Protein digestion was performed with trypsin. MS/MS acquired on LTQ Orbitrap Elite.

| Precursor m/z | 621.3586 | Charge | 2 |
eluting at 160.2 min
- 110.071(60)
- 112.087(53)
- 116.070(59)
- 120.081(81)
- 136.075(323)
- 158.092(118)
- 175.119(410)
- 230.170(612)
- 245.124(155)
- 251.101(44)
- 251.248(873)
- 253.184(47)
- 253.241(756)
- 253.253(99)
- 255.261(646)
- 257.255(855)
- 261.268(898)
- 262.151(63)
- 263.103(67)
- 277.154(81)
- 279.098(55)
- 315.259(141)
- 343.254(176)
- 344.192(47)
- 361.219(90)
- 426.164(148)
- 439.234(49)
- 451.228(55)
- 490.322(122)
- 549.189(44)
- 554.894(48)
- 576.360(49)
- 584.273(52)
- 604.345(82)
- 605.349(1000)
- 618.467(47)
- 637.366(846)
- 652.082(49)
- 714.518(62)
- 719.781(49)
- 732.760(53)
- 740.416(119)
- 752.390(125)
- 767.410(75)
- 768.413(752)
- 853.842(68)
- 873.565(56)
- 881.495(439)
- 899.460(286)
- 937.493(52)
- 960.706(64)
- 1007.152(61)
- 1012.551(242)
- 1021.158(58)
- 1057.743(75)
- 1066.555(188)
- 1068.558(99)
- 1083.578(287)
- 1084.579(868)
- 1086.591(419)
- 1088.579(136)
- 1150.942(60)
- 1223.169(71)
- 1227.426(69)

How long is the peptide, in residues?
8 residues in total.

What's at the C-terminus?
R = arginine.

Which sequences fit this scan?
(+229.16)-LFDYIVSR
Assignment confidence: 0.99

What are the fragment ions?
175.119 y(1); 262.151 y(2); 361.219 y(3); 637.366 y(5); 752.390 y(6); 899.460 y(7); 343.254 b(1); 490.322 b(2); 605.349 b(3); 768.413 b(4); 881.495 b(5); 158.092 y(1)-NH3; 245.124 y(2)-NH3; 344.192 y(3)-NH3; 315.259 a(1); 740.416 a(4); 426.164 internal-FDY; 112.087 imm. R-NH3; 120.081 imm. F; 136.075 imm. Y; 230.170 tag ion

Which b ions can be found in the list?
b1, b2, b3, b4 and b5.